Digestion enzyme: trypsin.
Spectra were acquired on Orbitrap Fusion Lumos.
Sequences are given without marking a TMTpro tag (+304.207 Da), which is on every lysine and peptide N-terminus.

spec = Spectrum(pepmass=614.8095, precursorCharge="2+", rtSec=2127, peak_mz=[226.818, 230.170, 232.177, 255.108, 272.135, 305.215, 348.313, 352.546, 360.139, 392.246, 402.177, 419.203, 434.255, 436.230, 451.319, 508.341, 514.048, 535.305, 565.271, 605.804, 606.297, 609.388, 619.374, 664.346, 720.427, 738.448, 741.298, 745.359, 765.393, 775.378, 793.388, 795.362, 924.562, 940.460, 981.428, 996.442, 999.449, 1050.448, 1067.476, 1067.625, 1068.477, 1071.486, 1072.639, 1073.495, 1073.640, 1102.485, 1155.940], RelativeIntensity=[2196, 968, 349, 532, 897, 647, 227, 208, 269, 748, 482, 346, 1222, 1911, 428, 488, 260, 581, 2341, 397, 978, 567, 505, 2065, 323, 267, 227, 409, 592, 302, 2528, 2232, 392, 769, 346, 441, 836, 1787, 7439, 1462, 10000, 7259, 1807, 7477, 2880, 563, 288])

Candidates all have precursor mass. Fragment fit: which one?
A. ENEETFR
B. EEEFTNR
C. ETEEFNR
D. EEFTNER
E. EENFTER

ETEEFNR, option C. Matched b and y ions per candidate: 2 for A, 3 for B, 8 for C, 2 for D and 2 for E.

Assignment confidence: 0.99
Labelled peaks: 272.14 is y2-NH3; 305.22 is intact tag; 360.14 is int TEE; 419.20 is y3-NH3; 434.26 is b1; 436.23 is y3; 535.31 is b2; 565.27 is y4; 605.80 is prec-H2O²⁺; 606.30 is prec-NH3²⁺; 664.35 is b3; 765.39 is a4; 775.38 is b4-H2O; 793.39 is b4; 795.36 is y6; 940.46 is b5